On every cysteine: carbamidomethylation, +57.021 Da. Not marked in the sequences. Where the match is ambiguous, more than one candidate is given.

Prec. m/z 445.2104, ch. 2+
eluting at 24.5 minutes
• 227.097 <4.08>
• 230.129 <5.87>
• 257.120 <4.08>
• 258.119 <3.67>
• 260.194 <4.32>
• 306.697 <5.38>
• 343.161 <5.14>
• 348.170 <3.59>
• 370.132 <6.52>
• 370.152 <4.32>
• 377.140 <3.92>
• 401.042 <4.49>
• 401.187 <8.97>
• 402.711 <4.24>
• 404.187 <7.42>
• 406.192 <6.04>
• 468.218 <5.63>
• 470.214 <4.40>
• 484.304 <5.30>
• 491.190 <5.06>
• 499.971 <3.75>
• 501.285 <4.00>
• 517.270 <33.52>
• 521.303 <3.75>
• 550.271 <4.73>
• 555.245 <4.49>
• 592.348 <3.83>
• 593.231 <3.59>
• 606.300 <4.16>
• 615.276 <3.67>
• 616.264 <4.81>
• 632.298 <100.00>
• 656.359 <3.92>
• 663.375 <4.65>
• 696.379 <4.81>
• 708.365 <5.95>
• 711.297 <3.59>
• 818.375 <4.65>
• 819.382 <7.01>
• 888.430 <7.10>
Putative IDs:
1. AWDLNDR, 95%
Molecular formula: C38H56N12O13
Theoretical neutral mass: 888.4090 Da
Intensity explained: 53%
Backbone bonds with an ion: 4 of 6
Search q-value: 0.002
Protein: OAR protein (CCNA_00974, A0A0H3C6X0)
Residues: 559-565
Measured neutral mass: 888.406 Da
Peptide ends: one end was not made by the enzyme
Residues the ladder does not order: N5-R7
Peak annotations:
m/z 404.19: y3
m/z 517.27: y4
m/z 632.30: y5
m/z 818.38: y6
m/z 258.12: b2
m/z 615.28: y5-17
m/z 468.22: b4-18
m/z 230.13: a2
m/z 343.16: int DLN

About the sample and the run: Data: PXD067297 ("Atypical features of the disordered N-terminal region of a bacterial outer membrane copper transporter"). Organism of origin: Caulobacter vibrioides NA1000. The sample: strain: NA1000; medium: PYE. Enzymatic digestion was performed using trypsin. Run on timsTOF Pro.